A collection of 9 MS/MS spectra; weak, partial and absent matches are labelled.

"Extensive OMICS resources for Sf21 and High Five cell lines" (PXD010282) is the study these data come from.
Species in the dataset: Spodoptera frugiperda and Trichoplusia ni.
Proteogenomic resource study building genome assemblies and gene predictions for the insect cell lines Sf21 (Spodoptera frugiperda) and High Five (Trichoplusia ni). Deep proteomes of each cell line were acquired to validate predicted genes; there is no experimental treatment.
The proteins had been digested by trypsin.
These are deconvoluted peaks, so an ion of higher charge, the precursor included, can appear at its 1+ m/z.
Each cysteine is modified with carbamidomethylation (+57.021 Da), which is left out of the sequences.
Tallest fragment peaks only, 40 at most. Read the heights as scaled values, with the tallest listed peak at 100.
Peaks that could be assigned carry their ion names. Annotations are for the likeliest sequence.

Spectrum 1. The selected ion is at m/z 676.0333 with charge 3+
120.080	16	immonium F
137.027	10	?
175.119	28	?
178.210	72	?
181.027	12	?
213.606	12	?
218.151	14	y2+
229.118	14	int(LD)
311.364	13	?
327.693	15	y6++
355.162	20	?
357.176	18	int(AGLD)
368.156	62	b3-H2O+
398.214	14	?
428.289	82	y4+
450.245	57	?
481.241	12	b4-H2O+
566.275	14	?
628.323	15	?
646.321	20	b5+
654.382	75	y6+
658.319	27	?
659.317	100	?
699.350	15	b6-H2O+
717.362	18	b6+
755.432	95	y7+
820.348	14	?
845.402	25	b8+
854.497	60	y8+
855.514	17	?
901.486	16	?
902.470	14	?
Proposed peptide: EQQIFAAGLDVVTPEPIAK
Estimated confidence: 90%
Backbone bonds with an ion: 8 of 18; From protein: Glyoxylate reductase/hydroxypyruvate reductase (LOC113497316, A0A7E5VWY3); Order not shown by the fragments: E1-F5, A7-G8, L9-V11, P14-E15, P16-I17, A18-K19

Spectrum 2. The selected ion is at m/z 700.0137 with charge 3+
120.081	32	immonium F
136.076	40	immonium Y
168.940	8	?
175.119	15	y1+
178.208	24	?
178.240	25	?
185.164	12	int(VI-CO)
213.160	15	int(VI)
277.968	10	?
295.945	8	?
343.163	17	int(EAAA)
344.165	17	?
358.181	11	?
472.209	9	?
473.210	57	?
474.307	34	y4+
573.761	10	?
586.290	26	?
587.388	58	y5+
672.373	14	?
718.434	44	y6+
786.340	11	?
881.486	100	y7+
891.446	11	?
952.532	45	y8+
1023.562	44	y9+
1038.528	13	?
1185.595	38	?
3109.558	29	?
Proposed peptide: FAPNSTEQEAAAYMLSVIR
Estimated confidence: 90%
Backbone bonds with an ion: 7 of 18; From protein: 1-phosphatidylinositol 4-kinase (LOC113493356, A0A7E5VFN8); Order not shown by the fragments: F1-A10, S16-I18

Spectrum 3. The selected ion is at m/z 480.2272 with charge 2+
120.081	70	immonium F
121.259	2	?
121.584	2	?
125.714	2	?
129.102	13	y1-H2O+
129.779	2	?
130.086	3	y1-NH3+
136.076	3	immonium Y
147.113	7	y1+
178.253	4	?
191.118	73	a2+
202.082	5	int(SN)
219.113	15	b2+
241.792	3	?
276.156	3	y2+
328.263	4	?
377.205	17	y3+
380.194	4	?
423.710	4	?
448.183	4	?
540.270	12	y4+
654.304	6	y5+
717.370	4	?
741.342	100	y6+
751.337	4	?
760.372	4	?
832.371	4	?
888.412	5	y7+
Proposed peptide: AFSNYTEK
Estimated confidence: 99%
Backbone bonds with an ion: 7 of 7; From protein: Inositol polyphosphate 5-phosphatase K-like isoform X1 (LOC113498844, A0A7E5W2C2); Order not shown by the fragments: none

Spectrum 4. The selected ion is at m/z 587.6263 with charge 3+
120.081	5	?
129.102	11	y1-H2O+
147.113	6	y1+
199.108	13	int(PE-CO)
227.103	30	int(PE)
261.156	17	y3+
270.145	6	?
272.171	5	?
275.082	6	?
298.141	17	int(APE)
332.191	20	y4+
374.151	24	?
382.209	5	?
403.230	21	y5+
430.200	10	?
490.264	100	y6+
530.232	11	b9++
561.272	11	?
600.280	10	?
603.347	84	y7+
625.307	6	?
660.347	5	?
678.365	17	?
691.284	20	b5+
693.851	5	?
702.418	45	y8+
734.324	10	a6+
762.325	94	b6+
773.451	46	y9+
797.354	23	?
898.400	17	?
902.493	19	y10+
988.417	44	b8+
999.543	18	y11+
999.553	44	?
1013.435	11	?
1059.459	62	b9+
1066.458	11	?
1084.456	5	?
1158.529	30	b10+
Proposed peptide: KWDTCAPEAVLSAAGGK
Estimated confidence: 99%
Backbone bonds with an ion: 11 of 16; Order not shown by the fragments: K1-C5

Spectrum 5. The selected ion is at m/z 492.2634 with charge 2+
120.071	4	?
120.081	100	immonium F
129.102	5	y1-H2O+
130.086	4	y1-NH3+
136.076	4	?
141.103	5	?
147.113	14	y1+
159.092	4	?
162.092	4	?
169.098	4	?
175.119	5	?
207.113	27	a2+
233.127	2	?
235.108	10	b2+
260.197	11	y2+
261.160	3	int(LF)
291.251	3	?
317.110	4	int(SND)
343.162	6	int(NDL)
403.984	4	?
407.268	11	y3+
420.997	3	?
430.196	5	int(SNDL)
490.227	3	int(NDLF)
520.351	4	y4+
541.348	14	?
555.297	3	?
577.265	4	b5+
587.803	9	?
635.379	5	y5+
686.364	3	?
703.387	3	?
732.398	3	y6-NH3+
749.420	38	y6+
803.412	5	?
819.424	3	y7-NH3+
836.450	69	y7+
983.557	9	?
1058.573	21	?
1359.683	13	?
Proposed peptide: FSNDLFLK
Estimated confidence: 99%
Backbone bonds with an ion: 7 of 7; From protein: NFX1-type zinc finger-containing protein 1-like (LOC113498526, A0A7E5W248); Order not shown by the fragments: none

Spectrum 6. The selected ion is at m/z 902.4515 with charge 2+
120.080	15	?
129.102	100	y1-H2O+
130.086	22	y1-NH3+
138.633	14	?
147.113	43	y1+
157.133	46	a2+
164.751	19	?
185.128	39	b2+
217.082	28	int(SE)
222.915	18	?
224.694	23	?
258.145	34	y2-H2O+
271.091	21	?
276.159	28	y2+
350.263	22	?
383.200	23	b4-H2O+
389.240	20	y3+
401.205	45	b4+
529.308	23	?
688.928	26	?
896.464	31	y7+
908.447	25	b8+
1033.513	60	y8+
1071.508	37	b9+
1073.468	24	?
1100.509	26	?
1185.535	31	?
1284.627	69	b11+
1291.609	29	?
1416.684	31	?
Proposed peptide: ALSEIQEHYNVMLEK
Estimated confidence: 99%
Backbone bonds with an ion: 9 of 14; From protein: Protein lava lamp-like (LOC113508037, A0A7E5X0V2); Order not shown by the fragments: A1-L2, S3-E4, I5-E7, N10-V11

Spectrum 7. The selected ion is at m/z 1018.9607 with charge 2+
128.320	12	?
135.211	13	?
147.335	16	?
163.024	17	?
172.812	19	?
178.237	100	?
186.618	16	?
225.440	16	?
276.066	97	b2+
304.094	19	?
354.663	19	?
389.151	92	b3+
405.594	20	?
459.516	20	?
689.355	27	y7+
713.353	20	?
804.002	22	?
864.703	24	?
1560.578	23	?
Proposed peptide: CDLLDQDEM[Oxidation]LVDAAIDGK
Estimated confidence: 60%

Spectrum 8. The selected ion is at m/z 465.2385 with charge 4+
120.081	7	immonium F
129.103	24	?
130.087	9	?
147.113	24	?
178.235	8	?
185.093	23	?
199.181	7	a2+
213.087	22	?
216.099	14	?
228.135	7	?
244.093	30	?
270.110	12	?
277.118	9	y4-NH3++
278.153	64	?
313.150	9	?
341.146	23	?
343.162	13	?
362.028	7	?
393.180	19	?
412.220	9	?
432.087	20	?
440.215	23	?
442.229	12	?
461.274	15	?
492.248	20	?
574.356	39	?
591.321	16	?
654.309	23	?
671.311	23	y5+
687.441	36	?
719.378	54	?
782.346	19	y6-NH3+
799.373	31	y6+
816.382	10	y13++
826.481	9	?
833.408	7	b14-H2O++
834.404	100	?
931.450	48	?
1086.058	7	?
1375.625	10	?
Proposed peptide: ILEKGEEFIQTEHER
Estimated confidence: 60%

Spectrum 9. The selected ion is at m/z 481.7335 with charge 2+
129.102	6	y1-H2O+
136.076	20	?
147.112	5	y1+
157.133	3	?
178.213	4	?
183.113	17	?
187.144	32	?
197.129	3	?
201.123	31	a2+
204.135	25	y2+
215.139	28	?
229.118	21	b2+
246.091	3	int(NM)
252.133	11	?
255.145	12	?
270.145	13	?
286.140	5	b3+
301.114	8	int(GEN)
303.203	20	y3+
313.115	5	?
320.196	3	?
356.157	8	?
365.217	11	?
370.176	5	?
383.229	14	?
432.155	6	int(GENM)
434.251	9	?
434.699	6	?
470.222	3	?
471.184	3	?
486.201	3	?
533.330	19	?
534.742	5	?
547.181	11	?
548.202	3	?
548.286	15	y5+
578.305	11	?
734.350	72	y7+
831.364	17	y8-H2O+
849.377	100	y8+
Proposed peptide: LDGENMVGK
Estimated confidence: 99%
Backbone bonds with an ion: 7 of 8; Order not shown by the fragments: N5-M6